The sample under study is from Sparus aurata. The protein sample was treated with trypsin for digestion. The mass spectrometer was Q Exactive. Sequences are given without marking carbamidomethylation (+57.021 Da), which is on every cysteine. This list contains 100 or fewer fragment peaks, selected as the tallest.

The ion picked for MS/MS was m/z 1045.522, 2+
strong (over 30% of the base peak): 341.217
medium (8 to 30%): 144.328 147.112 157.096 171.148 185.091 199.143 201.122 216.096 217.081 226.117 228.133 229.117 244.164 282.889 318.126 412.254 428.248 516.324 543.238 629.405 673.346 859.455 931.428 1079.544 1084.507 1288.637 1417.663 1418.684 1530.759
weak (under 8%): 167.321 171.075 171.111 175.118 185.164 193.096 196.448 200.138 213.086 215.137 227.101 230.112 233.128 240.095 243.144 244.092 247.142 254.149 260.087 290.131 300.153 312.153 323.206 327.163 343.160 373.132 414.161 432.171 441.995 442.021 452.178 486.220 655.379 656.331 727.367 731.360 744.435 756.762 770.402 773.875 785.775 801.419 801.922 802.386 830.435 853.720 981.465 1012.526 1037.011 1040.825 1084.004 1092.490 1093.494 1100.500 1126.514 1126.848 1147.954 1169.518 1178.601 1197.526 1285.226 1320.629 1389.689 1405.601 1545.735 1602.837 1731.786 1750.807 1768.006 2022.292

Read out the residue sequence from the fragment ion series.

A precursor at m/z 1045.522 with charge 2+ means a neutral mass of 2089.029 Da.

Reading from the C-terminal end, the y series starts at water plus a proton (19.018):
y1 147.112: +128.094 = K
y2 244.164: +97.052 = P
y3 341.217: +97.053 = P
y4 428.248: +87.031 = S
y6 655.379: +227.131 = a gap that could be A + R, or L/I + N, or Q + V
y7 770.402: +115.023 = D
y9 1012.526: +242.124 = a gap that could be E + L/I, or K + N
y11 1288.637: +276.111 = a gap that could be E + F
y12 1417.663: +129.026 = E
y13 1530.759: +113.096 = L/I
Last y ion to whole peptide (MH+): 559.28 = a gap of unknown composition

Here is the b series, read from the N-terminus and starting from a proton (1.007):
b2 217.081: +216.074 = a gap that could be D + T, or E + S
b3 318.126: +101.045 = T
b4 432.171: +114.045 = N
b6 673.346: +241.175 = a gap that could be K + L/I
b7 802.386: +129.040 = E
b8 931.428: +129.042 = E
b(n) 1320.629: +389.201 = a gap of unknown composition

Given the precursor mass, the b ion at 432.171 and the y ion at 1530.759 break bonds that are 128.11 apart: K
Given the precursor mass, the b ion at 931.428 and the y ion at 1012.526 break bonds that are 147.09 apart: F

Result: [216.074 Da]TNKLEEF[242.124 Da]D[227.131 Da]SPPK, incomplete where a mass is shown. Read L as L or I.

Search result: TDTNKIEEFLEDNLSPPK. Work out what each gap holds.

Gap 216.074 -> TD (216.075)
Gap 242.124 -> LE (242.127)
Gap 227.131 -> NL (227.127)
Calculated mass 2089.022 Da; observed 2089.029 Da.

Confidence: 99%
Fragment matches: 147.11 y1; 217.08 b2; 244.16 y2; 290.13 a3; 318.13 b3; 323.21 y3-H2O; 341.22 y3; 343.16 int(DNL); 414.16 b4-H2O; 428.25 y4; 432.17 b4; 543.24 b5-NH3; 655.38 y6; 656.33 b6-NH3; 673.35 b6; 770.40 y7; 802.39 b7; 931.43 b8; 1012.53 y9; 1037.01 p-NH3++; 1288.64 y11; 1320.63 b11; 1417.66 y12; 1530.76 y13; 1731.79 b15-H2O